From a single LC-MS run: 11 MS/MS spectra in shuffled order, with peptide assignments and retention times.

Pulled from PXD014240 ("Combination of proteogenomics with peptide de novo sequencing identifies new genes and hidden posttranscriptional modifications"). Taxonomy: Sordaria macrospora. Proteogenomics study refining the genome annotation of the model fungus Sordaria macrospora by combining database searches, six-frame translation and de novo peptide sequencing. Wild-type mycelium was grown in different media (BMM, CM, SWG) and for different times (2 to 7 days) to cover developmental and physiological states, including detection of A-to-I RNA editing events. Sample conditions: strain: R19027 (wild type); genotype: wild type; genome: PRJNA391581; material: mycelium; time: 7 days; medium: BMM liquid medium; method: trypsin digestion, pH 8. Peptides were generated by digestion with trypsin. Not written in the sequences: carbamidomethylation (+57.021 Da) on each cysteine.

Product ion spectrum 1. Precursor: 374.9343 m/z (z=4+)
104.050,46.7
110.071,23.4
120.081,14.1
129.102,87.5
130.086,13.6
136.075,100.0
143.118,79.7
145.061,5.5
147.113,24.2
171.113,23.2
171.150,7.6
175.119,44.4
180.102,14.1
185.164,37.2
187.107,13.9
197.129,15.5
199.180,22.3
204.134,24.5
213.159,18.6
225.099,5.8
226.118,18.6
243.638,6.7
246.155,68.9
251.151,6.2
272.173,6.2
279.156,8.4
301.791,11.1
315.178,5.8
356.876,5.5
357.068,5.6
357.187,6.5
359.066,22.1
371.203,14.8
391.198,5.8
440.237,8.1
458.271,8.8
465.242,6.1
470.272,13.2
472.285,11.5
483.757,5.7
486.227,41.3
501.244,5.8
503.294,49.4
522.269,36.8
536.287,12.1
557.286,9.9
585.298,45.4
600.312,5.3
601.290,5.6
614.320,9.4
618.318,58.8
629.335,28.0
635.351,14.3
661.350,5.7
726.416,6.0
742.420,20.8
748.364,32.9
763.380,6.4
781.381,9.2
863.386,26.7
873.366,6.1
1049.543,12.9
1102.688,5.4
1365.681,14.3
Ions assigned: 175.119 [y1 +R] | 246.155 [y2 +A] | 503.294 [y4 +KE] | 618.318 [y5 +D] | 781.381 [y6 +Y] | 391.198 [y6^2] | 1365.681 [y11] | 357.187 [y3-H2O] | 243.638 [y4-NH3^2] | 600.312 [y5-H2O] | 601.290 [y5-NH3] | 763.380 [y6-H2O] | 371.203 [int(DVR)] | 470.272 [int(VRDV)] | 486.227 [int(DVRD)] | 136.075 [immonium Y]
Peptide: MDVRDVYDKEAR, 99%
Recorded at 24.2 min

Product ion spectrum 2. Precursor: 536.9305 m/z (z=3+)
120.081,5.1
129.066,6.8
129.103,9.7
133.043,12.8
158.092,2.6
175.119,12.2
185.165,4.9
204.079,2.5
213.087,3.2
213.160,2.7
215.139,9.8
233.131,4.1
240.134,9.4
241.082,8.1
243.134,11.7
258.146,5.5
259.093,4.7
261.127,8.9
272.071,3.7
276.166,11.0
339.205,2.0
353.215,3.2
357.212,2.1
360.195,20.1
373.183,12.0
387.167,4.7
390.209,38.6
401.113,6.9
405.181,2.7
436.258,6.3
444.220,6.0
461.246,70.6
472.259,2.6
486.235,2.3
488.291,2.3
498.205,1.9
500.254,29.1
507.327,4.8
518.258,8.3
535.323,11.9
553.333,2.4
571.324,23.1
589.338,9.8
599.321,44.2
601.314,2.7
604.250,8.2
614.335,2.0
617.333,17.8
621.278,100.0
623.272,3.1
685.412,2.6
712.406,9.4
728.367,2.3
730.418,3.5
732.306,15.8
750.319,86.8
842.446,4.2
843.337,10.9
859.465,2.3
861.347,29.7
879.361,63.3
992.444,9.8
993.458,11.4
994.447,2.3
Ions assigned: 175.119 [y1 +R] | 276.166 [y2 +T] | 390.209 [y3 +N] | 461.246 [y4 +A] | 621.278 [y5 +C] | 750.319 [y6 +E] | 879.361 [y7 +E] | 992.444 [y8 +I] | 258.146 [b2 +EK] | 405.181 [b3 +M(ox)] | 518.258 [b4 +L] | 617.333 [b5 +V] | 730.418 [b6 +I] | 859.465 [b7 +E] | 158.092 [y1-NH3] | 373.183 [y3-NH3] | 444.220 [y4-NH3] | 604.250 [y5-NH3] | 732.306 [y6-H2O] | 861.347 [y7-H2O] | 240.134 [b2-H2O] | 387.167 [b3-H2O] | 500.254 [b4-H2O] | 553.333 [b5-CH4SO] | 599.321 [b5-H2O] | 712.406 [b6-H2O] | 589.338 [a5] | 185.165 [int(LV-CO)] | 213.160 [int(LV)] | 215.139 [int(IE-CO)] | 233.131 [int(M(ox)L-CO)] | 241.082 [int(EE-H2O)] | 243.134 [int(IE)] | 259.093 [int(EE)] | 261.127 [int(M(ox)L)] | 360.195 [int(M(ox)LV)] | 488.291 [int(KM(ox)LV)] | 133.043 [immonium C(cam)]
Peptide: EKM(ox)LVIEECANTR, 99%
Recorded at 21.0 min

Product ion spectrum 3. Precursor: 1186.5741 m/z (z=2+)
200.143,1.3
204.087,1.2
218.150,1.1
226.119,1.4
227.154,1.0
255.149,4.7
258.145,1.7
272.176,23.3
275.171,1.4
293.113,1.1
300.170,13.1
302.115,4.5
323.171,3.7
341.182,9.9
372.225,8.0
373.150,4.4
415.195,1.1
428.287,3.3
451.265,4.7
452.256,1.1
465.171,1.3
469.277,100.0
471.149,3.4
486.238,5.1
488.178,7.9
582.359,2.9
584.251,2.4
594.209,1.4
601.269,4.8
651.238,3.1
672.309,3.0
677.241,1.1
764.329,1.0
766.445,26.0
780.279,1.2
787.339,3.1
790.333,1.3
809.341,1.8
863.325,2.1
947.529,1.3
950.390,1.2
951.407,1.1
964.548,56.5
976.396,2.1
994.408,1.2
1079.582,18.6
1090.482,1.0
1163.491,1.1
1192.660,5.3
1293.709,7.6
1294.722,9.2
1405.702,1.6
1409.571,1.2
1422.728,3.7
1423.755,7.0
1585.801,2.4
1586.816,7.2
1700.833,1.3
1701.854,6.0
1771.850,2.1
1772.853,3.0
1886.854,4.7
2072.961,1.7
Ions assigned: 275.171 [y2 +QK] | 372.225 [y3 +P] | 469.277 [y4 +P] | 582.359 [y5 +L] | 766.445 [y7 +PS] | 964.548 [y9 +PT] | 1079.582 [y10 +D] | 1192.660 [y11 +L] | 1293.709 [y12 +T] | 1422.728 [y13 +E] | 1585.801 [y14 +Y] | 1700.833 [y15 +D] | 1771.850 [y16 +A] | 2072.961 [y18 +WD] | 300.170 [b2 +WI] | 601.269 [b4 +WD] | 672.309 [b5 +A] | 787.339 [b6 +D] | 950.390 [b7 +Y] | 258.145 [y2-NH3] | 451.265 [y4-H2O] | 452.256 [y4-NH3] | 947.529 [y9-NH3] | 1405.702 [y13-NH3] | 272.176 [a2] | 226.119 [int(PQ)] | 293.113 [int(YE)] | 302.115 [int(WD)] | 323.171 [int(PPQ)] | 373.150 [int(WDA)] | 415.195 [int(IWD)] | 488.178 [int(WDAD)] | 1294.722 [y12 13C] | 1772.853 [y16 13C]
Peptide: WIWDADYETLDPTPSLPPQK, 99%
Recorded at 88.0 min

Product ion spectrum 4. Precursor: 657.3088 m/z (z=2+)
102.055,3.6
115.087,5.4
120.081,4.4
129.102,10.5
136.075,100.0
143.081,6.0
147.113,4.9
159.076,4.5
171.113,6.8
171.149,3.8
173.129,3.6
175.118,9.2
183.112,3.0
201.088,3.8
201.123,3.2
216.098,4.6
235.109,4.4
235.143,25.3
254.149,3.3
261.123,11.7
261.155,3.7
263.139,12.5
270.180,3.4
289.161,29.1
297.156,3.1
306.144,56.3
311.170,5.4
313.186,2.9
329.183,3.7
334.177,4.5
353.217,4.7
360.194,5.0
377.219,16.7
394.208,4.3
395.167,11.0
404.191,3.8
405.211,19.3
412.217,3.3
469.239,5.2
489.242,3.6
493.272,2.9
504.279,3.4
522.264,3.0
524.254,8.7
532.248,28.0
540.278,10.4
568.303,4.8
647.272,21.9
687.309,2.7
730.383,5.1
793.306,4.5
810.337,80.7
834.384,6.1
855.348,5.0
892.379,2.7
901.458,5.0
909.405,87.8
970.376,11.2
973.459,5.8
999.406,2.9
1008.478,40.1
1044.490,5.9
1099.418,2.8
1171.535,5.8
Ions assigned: 175.118 [y1 +R] | 289.161 [y2 +N] | 404.191 [y3 +D] | 532.248 [y4 +Q] | 647.272 [y5 +D] | 810.337 [y6 +Y] | 909.405 [y7 +V] | 1008.478 [y8 +V] | 1171.535 [y9 +Y] | 143.081 [b2 +AA] | 306.144 [b3 +Y] | 405.211 [b4 +V] | 504.279 [b5 +V] | 793.306 [y6-NH3] | 892.379 [y7-NH3] | 115.087 [a2] | 377.219 [a4] | 235.109 [int(AY)] | 235.143 [int(YV-CO)] | 263.139 [int(YV)] | 334.177 [int(AYV)] | 136.075 [immonium Y]
Peptide: AAYVVYDQDNR, 99%
Recorded at 28.3 min

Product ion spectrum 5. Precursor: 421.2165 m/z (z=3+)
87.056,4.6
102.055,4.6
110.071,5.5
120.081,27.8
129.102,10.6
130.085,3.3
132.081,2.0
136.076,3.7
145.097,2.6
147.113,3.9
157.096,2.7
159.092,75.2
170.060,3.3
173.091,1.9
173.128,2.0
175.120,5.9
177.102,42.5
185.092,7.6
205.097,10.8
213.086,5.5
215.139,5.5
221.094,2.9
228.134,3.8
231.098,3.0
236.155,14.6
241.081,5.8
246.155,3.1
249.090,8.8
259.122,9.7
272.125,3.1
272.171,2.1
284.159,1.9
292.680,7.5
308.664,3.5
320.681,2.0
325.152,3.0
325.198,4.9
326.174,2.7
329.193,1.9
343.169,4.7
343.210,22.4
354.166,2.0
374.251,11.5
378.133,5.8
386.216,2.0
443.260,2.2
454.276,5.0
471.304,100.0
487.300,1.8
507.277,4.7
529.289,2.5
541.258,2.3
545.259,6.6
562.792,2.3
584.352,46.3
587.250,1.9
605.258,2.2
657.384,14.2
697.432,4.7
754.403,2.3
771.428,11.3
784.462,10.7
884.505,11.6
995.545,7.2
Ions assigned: 147.113 [y1 +K] | 374.251 [y3 +AR] | 471.304 [y4 +P] | 236.155 [y4^2] | 657.384 [y5 +W] | 329.193 [y5^2] | 771.428 [y6 +N] | 386.216 [y6^2] | 884.505 [y7 +L] | 507.277 [y8^2 +E] | 249.090 [b2 +M(ox)T] | 378.133 [b3 +E] | 605.258 [b5 +LN] | 129.102 [y1-H2O] | 130.085 [y1-NH3] | 454.276 [y4-NH3] | 320.681 [y5-NH3^2] | 754.403 [y6-NH3] | 995.545 [y8-H2O] | 185.092 [b2-CH4SO] | 541.258 [b5-CH4SO] | 587.250 [b5-H2O] | 221.094 [a2] | 213.086 [int(TE-H2O)] | 228.134 [int(LN)] | 231.098 [int(TE)] | 325.198 [int(PAR)] | 87.056 [immonium N] | 102.055 [immonium E] | 159.092 [immonium W]
Peptide: M(ox)TELNWPARK, 99%
Likely interfering peptide: GFATTSLPSKPR/3 at m/z 421.24, with 175.120 [y1] | 205.097 [b2] | 272.171 [y2] | 487.300 [y4] | 584.352 [y5] | 697.432 [y6] | 784.462 [y7]
Recorded at 22.9 min

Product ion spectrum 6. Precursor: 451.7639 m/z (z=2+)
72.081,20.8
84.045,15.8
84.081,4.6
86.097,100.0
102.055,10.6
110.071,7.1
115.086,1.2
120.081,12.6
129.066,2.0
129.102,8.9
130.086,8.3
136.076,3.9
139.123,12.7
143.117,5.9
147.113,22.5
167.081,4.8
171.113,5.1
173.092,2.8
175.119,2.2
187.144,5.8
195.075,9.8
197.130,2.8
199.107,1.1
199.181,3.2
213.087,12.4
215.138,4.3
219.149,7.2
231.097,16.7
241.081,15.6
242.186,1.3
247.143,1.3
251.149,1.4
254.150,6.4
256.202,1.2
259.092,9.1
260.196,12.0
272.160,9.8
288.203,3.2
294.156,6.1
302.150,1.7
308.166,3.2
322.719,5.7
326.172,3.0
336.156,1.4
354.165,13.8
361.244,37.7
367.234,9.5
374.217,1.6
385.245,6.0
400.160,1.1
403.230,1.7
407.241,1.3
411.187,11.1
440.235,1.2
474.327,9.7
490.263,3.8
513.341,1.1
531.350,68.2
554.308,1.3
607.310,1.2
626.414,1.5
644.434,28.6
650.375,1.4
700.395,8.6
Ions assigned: 147.113 [y1 +K] | 260.196 [y2 +L] | 361.244 [y3 +T] | 474.327 [y4 +I] | 531.350 [y5 +G] | 644.434 [y6 +L] | 322.719 [y6^2] | 259.092 [b2 +EE] | 129.102 [y1-H2O] | 130.086 [y1-NH3] | 242.186 [y2-H2O] | 513.341 [y5-H2O] | 241.081 [b2-H2O] | 354.165 [b3-H2O] | 411.187 [b4-H2O] | 102.055 [a1] | 231.097 [a2] | 143.117 [int(LG-CO)] | 171.113 [int(LG)] | 187.144 [int(IT-CO)] | 197.130 [int(IT-H2O)] | 215.138 [int(IT)] | 254.150 [int(GIT-H2O)] | 272.160 [int(GIT)] | 385.245 [int(LGIT)] | 84.045 [immonium E-H2O] | 84.081 [immonium K-NH3] | 86.097 [immonium L/I]
Peptide: EELGITLK, 99%
Recorded at 40.4 min

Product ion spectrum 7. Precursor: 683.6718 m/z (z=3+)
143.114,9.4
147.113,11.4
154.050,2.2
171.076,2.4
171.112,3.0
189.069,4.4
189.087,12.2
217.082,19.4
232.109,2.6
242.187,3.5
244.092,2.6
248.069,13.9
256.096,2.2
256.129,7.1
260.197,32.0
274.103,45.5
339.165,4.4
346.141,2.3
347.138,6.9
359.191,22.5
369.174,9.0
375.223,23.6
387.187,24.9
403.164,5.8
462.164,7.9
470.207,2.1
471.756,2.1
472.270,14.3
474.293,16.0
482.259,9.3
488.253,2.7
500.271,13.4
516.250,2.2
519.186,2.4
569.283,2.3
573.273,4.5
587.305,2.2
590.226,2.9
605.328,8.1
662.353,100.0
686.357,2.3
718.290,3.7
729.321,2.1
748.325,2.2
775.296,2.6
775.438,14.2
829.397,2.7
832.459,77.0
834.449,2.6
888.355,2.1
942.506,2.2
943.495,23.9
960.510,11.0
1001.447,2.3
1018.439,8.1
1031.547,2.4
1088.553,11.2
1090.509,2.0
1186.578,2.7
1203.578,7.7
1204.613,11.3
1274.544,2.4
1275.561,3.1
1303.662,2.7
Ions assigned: 147.113 [y1 +K] | 260.197 [y2 +L] | 375.223 [y3 +D] | 474.293 [y4 +V] | 605.328 [y5 +M] | 662.353 [y6 +G] | 775.438 [y7 +I] | 832.459 [y8 +G] | 960.510 [y9 +Q] | 1031.547 [y10 +A] | 217.082 [b2 +SE] | 274.103 [b3 +G] | 387.187 [b4 +L] | 500.271 [b5 +I] | 587.305 [b6 +S] | 242.187 [y2-H2O] | 942.506 [y9-H2O] | 943.495 [y9-NH3] | 471.756 [y9-H2O^2] | 1186.578 [y12-NH3] | 369.174 [b4-H2O] | 482.259 [b5-H2O] | 729.321 [b7-H2O] | 189.087 [a2] | 359.191 [a4] | 171.112 [int(GL)] | 189.069 [int(GM)] | 244.092 [int(DGA)] | 248.069 [int(SC)] | 346.141 [int(MVD)] | 347.138 [int(SCV)] | 403.164 [int(GMVD)] | 462.164 [int(SCVD)]
Peptide: SEGLISCVDGAQGIGMVDLK, 99%
Recorded at 73.4 min

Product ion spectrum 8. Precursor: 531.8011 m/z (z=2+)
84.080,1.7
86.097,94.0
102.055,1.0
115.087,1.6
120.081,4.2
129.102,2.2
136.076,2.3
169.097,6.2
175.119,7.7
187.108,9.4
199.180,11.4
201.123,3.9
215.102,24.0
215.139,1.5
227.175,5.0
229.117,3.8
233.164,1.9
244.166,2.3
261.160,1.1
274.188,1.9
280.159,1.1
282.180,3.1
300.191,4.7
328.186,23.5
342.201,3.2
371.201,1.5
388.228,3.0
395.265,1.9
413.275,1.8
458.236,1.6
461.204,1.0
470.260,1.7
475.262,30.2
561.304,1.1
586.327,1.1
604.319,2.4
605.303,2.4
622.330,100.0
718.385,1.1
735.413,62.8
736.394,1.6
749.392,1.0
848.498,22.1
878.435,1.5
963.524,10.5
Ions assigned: 175.119 [y1 +R] | 274.188 [y2 +V] | 388.228 [y3 +N] | 475.262 [y4 +S] | 622.330 [y5 +F] | 735.413 [y6 +L] | 848.498 [y7 +I] | 963.524 [y8 +D] | 215.102 [b2 +VD] | 328.186 [b3 +I] | 371.201 [y3-NH3] | 458.236 [y4-NH3] | 604.319 [y5-H2O] | 605.303 [y5-NH3] | 718.385 [y6-NH3] | 187.108 [a2] | 300.191 [a3] | 199.180 [int(IL-CO)] | 201.123 [int(DI-CO)] | 227.175 [int(IL)] | 229.117 [int(DI)] | 233.164 [int(LF-CO)] | 261.160 [int(LF)] | 342.201 [int(DIL)] | 86.097 [immonium L/I] | 120.081 [immonium F]
Peptide: VDILFSNVR, 99%
Recorded at 54.8 min

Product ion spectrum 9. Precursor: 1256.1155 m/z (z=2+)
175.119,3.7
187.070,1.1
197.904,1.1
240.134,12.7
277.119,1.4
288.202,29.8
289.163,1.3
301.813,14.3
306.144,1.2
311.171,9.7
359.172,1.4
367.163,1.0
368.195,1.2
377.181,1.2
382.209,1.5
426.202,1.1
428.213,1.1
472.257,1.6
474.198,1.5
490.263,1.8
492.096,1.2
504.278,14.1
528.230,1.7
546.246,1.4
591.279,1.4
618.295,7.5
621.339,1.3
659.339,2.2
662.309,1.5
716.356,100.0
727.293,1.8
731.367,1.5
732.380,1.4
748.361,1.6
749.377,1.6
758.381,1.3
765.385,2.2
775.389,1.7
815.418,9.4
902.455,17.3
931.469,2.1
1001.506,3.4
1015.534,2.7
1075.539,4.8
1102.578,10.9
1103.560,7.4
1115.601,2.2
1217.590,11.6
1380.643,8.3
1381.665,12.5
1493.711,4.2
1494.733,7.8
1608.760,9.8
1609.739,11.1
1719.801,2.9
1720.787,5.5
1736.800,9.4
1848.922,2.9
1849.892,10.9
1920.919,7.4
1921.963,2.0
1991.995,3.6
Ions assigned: 175.119 [y1 +R] | 288.202 [y2 +I] | 504.278 [y4 +TD] | 716.356 [y6 +PD] | 815.418 [y7 +V] | 902.455 [y8 +S] | 1015.534 [y9 +L] | 1102.578 [y10 +S] | 1217.590 [y11 +D] | 1380.643 [y12 +Y] | 1493.711 [y13 +L] | 1608.760 [y14 +D] | 1736.800 [y15 +Q] | 1849.892 [y16 +L] | 1920.919 [y17 +A] | 1991.995 [y18 +A] | 187.070 [b2 +GE] | 591.279 [b6] | 662.309 [b7 +A] | 775.389 [b8 +L] | 1609.739 [b15] | 1719.801 [y15-NH3] | 306.144 [int(SFA)] | 377.181 [int(SFAA)] | 428.213 [int(ALQD)]
Peptide: GEVSFAALQDLYDSLSVPDTDIR, 99%
Recorded at 106.1 min

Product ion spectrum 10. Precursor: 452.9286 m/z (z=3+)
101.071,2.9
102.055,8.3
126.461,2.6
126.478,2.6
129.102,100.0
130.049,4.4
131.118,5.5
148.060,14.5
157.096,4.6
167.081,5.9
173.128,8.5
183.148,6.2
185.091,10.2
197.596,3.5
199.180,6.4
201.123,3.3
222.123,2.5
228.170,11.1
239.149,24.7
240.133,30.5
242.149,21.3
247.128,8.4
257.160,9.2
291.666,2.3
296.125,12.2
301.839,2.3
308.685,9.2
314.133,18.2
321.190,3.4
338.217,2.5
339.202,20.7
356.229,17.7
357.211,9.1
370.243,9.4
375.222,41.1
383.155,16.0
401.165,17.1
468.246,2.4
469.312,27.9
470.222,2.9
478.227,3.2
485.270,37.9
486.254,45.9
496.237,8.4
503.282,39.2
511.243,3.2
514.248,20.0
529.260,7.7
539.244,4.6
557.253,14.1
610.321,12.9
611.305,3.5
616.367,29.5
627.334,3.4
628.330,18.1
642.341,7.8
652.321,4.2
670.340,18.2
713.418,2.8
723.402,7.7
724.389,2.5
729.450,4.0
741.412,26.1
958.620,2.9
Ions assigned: 148.060 [y1 +E] | 247.128 [y2 +V] | 375.222 [y3 +K] | 503.282 [y4 +Q] | 616.367 [y5 +I] | 308.685 [y5^2] | 729.450 [y6 +L] | 228.170 [b2 +VK] | 628.330 [b6] | 741.412 [b7 +L] | 130.049 [y1-H2O] | 357.211 [y3-H2O] | 485.270 [y4-H2O] | 486.254 [y4-NH3] | 610.321 [b6-H2O] | 611.305 [b6-NH3] | 723.402 [b7-H2O] | 724.389 [b7-NH3] | 713.418 [a7] | 157.096 [int(PS-CO)] | 167.081 [int(PS-H2O)] | 173.128 [int(SL-CO)] | 185.091 [int(PS)] | 201.123 [int(SL)] | 242.149 [int(IQ)] | 257.160 [int(QK)] | 296.125 [int(PSE-H2O)] | 314.133 [int(PSE)] | 356.229 [int(QKV)] | 370.243 [int(IQK)] | 401.165 [int(PSES)] | 469.312 [int(IQKV)] | 514.248 [int(PSESL)] | 627.334 [int(PSESLI)] | 101.071 [immonium Q] | 102.055 [immonium E]
Peptide: VKPSESLIQKVE, 98%
Recorded at 28.2 min

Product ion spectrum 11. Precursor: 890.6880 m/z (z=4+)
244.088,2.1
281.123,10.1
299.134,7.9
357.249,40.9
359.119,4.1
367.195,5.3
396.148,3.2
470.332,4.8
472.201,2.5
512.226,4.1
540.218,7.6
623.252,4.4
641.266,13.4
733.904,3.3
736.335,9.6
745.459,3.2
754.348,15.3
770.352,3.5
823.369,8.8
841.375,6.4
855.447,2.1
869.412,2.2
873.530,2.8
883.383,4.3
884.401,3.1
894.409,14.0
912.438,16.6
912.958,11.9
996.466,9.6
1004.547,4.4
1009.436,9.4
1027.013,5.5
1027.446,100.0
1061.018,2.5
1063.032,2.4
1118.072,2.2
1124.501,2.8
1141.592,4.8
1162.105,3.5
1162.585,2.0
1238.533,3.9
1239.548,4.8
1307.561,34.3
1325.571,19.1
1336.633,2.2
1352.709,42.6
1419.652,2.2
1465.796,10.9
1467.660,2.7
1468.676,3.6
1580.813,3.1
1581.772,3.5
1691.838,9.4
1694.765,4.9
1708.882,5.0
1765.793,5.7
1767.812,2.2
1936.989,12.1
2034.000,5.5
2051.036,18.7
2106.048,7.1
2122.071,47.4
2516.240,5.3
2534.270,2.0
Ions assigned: 357.249 [y3 +PIK] | 470.332 [y4 +I] | 745.459 [y6 +FQ] | 1004.547 [y8 +MQ] | 1352.709 [y11 +PNH] | 1465.796 [y12 +L] | 1580.813 [y13 +D] | 1708.882 [y14 +Q] | 1936.989 [y16 +LD] | 2051.036 [y17 +N] | 2122.071 [y18 +A] | 1118.072 [y19^2 +L] | 540.218 [b4] | 641.266 [b5 +T] | 754.348 [b6 +L] | 841.375 [b7 +S] | 1027.446 [b9 +AD] | 1124.501 [b10 +P] | 1238.533 [b11 +N] | 1325.571 [b12 +S] | 1691.838 [y14-NH3] | 2034.000 [y17-NH3] | 2516.240 [y22-NH3] | 623.252 [b5-H2O] | 736.335 [b6-H2O] | 823.369 [b7-H2O] | 894.409 [b8-H2O] | 1009.436 [b9-H2O] | 1307.561 [b12-H2O] | 512.226 [a4] | 281.123 [int(PNS-H2O)] | 299.134 [int(PNS)] | 359.119 [int(DQD)] | 472.201 [int(LDQD)]
Peptide: (pyro)-QQYHTLSADPNSLANLDQDLPNHMQFQIPIK, 99%
Recorded at 87.5 min